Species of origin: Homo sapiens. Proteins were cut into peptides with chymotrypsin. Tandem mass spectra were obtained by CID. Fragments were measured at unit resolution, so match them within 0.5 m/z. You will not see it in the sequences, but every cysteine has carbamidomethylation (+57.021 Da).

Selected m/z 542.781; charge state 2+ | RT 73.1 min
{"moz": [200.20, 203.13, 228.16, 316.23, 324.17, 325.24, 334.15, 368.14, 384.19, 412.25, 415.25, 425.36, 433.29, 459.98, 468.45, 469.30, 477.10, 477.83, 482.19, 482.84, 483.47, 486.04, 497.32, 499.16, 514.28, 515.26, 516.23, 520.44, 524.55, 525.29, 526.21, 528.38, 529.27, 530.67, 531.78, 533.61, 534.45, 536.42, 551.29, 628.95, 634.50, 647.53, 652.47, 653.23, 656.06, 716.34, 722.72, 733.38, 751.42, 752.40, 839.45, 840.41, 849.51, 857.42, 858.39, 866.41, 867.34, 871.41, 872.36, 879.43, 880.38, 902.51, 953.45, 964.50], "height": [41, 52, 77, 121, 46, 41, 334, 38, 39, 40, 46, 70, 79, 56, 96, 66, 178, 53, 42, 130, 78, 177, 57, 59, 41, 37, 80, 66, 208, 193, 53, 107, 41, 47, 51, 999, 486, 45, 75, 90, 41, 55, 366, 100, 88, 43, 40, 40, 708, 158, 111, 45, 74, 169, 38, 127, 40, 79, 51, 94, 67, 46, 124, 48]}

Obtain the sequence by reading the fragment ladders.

Precursor at m/z 542.781 and 2+, hence neutral mass 1083.547 Da.

y series, read from the C-terminus, beginning at water plus a proton (19.018):
y? 334.15: +315.13 = a gap, perhaps E + W
y? 433.29: +99.14 = V
y? 857.42: +424.13 = a gap of unknown composition
Between the last y ion and the whole peptide (MH+): 227.13 = a gap, perhaps A + R, or K/Q + V, or L/I + N

We read the b series from the N-terminus, starting from a proton (1.007):
b2 228.16: +227.15 = a gap, perhaps A + R, or K/Q + V, or L/I + N
b3 325.24: +97.08 = P
b5 551.29: +226.05 = a gap, perhaps E + P, or L/I + L/I
b6 652.47: +101.18 = T
b7 751.42: +98.95 = V
b8 866.41: +114.99 = D
b9 953.45: +87.04 = S
Remaining mass between the last b ion and MH+ - H2O: 113.09 = L/I

Combined: [227.15 Da]P[226.05 Da]TVDSL. These steps give only the mass of each gap. I and L are not distinguished.

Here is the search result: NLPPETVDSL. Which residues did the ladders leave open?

227.15 Da is NL, whose residues add up to 227.127.
226.05 Da is PE, whose residues add up to 226.095.
Peptide mass: 1083.545 Da (calculated).

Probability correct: 99%
Annotation: parent-H2O++ at 533.61 | b(7)+ at 751.42 | b(6)+ at 652.47 | y(3)+ at 334.15 | y(8)+ at 857.42 | b(7)+ 13C at 752.40 | b(8)+ at 866.41 | b(9)+ at 953.45 | y(3)-H2O+ at 316.23 | y(8)-H2O+ at 839.45 | y(5)-H2O+ at 516.23 | y(4)+ at 433.29 | b(2)+ at 228.16 | b(5)+ at 551.29 | y(4)-H2O+ at 415.25 | y(8)-H2O+ 13C at 840.41 | b(3)+ at 325.24 | a(2)+ at 200.20 | b(7)-H2O+ at 733.38 | b(8)+ 13C at 867.34 | y(8)+ 13C at 858.39